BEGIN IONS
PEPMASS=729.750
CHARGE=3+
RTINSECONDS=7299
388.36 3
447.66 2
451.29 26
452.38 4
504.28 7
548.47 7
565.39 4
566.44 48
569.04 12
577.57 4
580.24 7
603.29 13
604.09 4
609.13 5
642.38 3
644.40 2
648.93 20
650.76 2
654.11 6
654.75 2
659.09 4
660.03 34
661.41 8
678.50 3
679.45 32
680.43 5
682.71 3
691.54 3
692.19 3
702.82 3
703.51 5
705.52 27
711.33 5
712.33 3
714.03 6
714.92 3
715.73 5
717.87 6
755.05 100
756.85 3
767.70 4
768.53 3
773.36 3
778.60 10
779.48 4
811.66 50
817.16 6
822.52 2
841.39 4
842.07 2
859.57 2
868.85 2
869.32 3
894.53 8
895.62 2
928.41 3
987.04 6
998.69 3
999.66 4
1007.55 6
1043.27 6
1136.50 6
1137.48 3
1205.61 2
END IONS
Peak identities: 451.29 -> y1 +K[+304.2071], 566.44 -> y2 +D, 679.45 -> y3 +L, 778.60 -> y4 +V, 603.29 -> b3 +[+304.2071]-LAN, 894.53 -> b5 +QY, 1007.55 -> b6 +L, 1136.50 -> b7 +E, 569.04 -> b7(2+), 648.93 -> b8(2+) +C[+57.0215], 705.52 -> b9(2+) +L, 755.05 -> b10(2+) +V, 811.66 -> b11(2+) +L, 661.41 -> y3-18, 452.38 -> y1 iso1, 604.09 -> b3 iso1, 680.43 -> y3 iso1, 779.48 -> y4 iso1, 895.62 -> b5 iso1, 1137.48 -> b7 iso1
Sequence: [+304.2071]-LANQYLEC[+57.0215]LVLDK[+304.2071], 0.99
Modified residues: a TMTpro tag on the N-terminus, carbamidomethylation on C8 and a TMTpro tag on K13 | Theoretical neutral mass: 2186.2266 Da | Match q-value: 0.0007 | Taxon: Mus musculus | Order taken from the database: L1-N3, Q4-Y5

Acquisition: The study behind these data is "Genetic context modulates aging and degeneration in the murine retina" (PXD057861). Origin (species): Mus musculus. The sample: material: retina; mixed conditions: nine mouse strains at 4, 12 and 18 months, both sexes, plus pooled carrier channel. Digestion protease: trypsin. Peptides were fragmented with CID and the spectra were recorded on Orbitrap Eclipse. MS2 resolution: low (0.5 m/z tolerance).